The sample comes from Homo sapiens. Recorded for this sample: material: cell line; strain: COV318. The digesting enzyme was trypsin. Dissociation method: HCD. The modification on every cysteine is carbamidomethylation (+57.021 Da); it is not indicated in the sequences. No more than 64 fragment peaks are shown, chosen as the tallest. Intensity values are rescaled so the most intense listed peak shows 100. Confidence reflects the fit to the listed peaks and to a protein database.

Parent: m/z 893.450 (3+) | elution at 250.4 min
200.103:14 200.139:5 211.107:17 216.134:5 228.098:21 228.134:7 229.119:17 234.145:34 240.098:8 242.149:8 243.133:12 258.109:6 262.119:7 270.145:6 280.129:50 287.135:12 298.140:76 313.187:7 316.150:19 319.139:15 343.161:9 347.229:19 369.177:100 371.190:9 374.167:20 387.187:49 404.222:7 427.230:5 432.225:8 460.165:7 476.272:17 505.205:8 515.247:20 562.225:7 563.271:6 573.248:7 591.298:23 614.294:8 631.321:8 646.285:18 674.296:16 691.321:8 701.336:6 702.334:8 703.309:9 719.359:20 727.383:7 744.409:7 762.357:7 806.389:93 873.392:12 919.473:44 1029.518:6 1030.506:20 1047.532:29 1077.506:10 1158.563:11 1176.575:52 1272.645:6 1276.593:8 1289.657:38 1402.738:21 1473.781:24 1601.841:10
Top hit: (+42.01)-VSSAQMGFNLQALLEQLSQDELSK
How sure: very strong, 99%
Also possible: none found
Modifications: acetylation on the N-terminus | Elemental formula: C115H188N30O41S | Share of listed intensity explained: 82% | Backbone bonds with an ion: 19 of 23
Labelled peaks:
200.103	internal AQ
200.139	internal NL-28
211.107	b2-18
216.134	y2-18
228.134	internal NL
229.119	b2
234.145	y2
240.098	internal EQ-18
242.149	internal LQ
243.133	internal LE
258.109	internal EQ
262.119	internal FN
287.135	internal SAQ
298.140	b3-18
313.187	internal LQA
316.150	b3
319.139	internal GFN
347.229	y3
369.177	b4-18
371.190	internal LEQ
374.167	internal SSAQ
387.187	b4
427.230	internal NLQA
432.225	internal GFNL
460.165	internal SQDE
476.272	y4
515.247	b5
591.298	y5
646.285	b6
702.334	y6-17
703.309	b7
719.359	y6
806.389	y7
919.473	y8
1029.518	y9-18
1030.506	y9-17
1047.532	y9
1077.506	b10
1158.563	y10-18
1176.575	y10
1276.593	b12
1289.657	y11
1402.738	y12
1473.781	y13
1601.841	y14